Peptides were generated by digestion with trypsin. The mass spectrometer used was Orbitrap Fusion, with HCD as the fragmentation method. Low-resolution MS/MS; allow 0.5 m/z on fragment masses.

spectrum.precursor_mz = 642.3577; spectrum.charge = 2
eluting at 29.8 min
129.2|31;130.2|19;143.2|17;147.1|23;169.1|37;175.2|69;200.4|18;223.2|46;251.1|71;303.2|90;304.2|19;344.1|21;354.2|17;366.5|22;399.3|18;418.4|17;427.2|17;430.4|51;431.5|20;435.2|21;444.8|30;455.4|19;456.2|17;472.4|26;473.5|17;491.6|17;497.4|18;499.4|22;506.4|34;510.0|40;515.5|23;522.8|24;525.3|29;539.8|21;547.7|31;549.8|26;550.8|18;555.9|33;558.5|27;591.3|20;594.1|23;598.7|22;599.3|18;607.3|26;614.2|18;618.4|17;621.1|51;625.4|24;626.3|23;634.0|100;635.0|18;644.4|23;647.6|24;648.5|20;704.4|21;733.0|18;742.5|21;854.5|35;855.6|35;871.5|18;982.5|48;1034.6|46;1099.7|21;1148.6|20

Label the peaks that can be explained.
175.2 = y1; 430.4 = y3; 444.8 = y7^2; 558.5 = y9^2; 594.1 = y10^2; 169.1 = b2; 525.3 = b5; 854.5 = b8; 871.5 = y7-17; 431.5 = y3 M+1

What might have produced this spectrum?
1) PAVQETIDRVR | 99%

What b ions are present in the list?
b2, b5 and b8.